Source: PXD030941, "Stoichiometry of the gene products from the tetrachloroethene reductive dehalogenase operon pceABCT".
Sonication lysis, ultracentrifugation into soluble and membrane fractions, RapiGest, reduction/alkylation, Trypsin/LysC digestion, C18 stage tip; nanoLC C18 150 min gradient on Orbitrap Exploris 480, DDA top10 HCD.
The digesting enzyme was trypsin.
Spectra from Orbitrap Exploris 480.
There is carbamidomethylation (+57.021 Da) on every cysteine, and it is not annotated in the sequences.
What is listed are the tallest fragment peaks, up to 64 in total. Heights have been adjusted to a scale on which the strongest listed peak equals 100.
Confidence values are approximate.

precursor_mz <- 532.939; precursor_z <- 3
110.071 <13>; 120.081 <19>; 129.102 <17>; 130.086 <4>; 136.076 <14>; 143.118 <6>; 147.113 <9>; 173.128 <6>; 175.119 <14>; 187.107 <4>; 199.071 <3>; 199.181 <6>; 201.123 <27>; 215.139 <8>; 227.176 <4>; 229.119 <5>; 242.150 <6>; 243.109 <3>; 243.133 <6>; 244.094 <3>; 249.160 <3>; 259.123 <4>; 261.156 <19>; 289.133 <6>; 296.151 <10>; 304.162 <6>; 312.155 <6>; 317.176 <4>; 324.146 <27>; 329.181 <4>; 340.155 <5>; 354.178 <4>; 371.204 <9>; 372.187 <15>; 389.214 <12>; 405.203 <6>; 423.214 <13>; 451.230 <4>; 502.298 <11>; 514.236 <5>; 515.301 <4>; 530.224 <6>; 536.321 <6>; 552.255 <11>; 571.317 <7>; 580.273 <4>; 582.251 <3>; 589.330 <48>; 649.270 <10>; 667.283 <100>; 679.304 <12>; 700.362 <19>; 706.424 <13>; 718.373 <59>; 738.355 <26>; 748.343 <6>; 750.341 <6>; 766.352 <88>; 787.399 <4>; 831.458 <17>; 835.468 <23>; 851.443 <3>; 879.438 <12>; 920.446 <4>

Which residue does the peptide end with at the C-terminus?
K, that is, lysine.

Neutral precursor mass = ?
The neutral mass is 1595.795 Da, from (m/z − 1.00728) × 3.

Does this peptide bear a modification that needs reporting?
None to report.

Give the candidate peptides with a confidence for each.
  HWVEDVLESLQNK, probability 0.99

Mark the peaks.
110.07 is immonium H; 129.10 is y1-18; 130.09 is y1-17; 147.11 is y1; 173.13 is int SL-28; 201.12 is int SL; 215.14 is int LE-28; 229.12 is int VE; 242.15 is int LQ; 243.11 is int QN; 243.13 is int LE; 261.16 is y2; 296.15 is a2; 324.15 is b2; 329.18 is int SLQ; 371.20 is y3-18; 372.19 is y3-17; 389.21 is y3; 405.20 is b3-18; 423.21 is b3; 502.30 is y4; 530.22 is int WVED; 552.26 is b4; 571.32 is y5-18; 589.33 is y5; 649.27 is b5-18; 667.28 is b5; 700.36 is y6-18; 718.37 is y6; 738.36 is a6; 748.34 is b6-18; 766.35 is b6; 831.46 is y7; 851.44 is a7; 879.44 is b7

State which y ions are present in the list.
y1, y2, y3, y4, y5, y6 and y7.